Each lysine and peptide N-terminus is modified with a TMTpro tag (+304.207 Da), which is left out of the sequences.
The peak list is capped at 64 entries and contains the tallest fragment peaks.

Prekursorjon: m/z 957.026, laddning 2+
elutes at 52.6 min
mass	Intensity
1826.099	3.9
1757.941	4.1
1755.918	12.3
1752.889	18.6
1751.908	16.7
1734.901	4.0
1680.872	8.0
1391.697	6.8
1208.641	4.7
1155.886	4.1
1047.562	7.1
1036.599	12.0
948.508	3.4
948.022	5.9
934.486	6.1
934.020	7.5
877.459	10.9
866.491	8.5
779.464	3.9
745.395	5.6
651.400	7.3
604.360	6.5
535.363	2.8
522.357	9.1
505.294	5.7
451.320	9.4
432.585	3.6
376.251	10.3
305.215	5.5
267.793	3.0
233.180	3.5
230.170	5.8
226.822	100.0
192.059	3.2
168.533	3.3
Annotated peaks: 451.320: y1 +K, 522.357: y2 +A, 651.400: y3 +E, 779.464: y4 +Q, 866.491: y5 +S, 1036.599: y7 +GL, 1208.641: y9 +GD, 376.251: b1 +A, 505.294: b2 +T(fo), 604.360: b3 +V, 877.459: b6 +TGD, 934.486: b7 +G, 1047.562: b8 +L, 1391.697: b11 +SQE, 948.022: precursor-H2O(2+), 948.508: precursor-NH3(2+), 305.215: intact tag
Likeliest peptide: AT(fo)VTGDGLSQEAK
Posterior probability: 0.90
Elemental formula: C69[13C]14H139N17[15N]4O29
Matched intensity: 37%
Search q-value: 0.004
Neutral mass: 1912.037 Da
Residues whose order the peaks leave open: G5-D6

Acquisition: The proteins were cleaved with trypsin. MS used: Orbitrap Fusion Lumos.